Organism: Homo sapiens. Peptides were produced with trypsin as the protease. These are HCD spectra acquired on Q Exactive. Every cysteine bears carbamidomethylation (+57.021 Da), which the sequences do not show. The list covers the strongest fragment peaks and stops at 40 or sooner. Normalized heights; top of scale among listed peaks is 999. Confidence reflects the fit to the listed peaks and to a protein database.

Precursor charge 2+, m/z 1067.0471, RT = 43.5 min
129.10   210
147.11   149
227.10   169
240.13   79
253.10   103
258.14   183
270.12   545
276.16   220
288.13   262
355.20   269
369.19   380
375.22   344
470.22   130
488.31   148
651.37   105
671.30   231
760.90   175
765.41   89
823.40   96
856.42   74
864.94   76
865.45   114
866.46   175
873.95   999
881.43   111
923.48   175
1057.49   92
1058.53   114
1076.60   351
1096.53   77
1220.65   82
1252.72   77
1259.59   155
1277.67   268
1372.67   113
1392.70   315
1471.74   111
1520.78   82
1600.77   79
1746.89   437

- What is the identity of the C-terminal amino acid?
  That is lysine (K).

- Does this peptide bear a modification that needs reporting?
  No.

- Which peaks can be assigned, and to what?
  y1-H2O = 129.10, y1 = 147.11, internal PE = 227.10, y2-H2O = 258.14, b2-H2O = 270.12, y2 = 276.16, b2 = 288.13, internal PEK = 355.20, b3-H2O = 369.19, y3 = 375.22, internal PEKD = 470.22, y4 = 488.31, y5 = 651.37, y14++ = 760.90, y6 = 765.41, b15++ = 823.40, b7 = 856.42, y16-H2O++ = 864.94, y16-H2O++ iso1 = 865.45, y7 = 866.46, y16++ = 873.95, y17++ = 923.48, b10 = 1057.49, prec-NH3++ = 1058.53, y9 = 1076.60, y11 = 1220.65, y12 = 1277.67, y13 = 1392.70, y14 = 1520.78, y16 = 1746.89

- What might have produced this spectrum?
  WTVPEKDGGSPITNYIVEK, near certain

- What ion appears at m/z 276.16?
  The peak at m/z 276.16 is assigned to y2, which represents the last 2 residues (EK), charge 1+.

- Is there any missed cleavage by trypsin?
  1; cleavage was missed after K6.

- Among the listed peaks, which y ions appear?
  y1, y2, y3, y4, y5, y6, y7, y9, y11, y12, y13, y14, y16 and y17.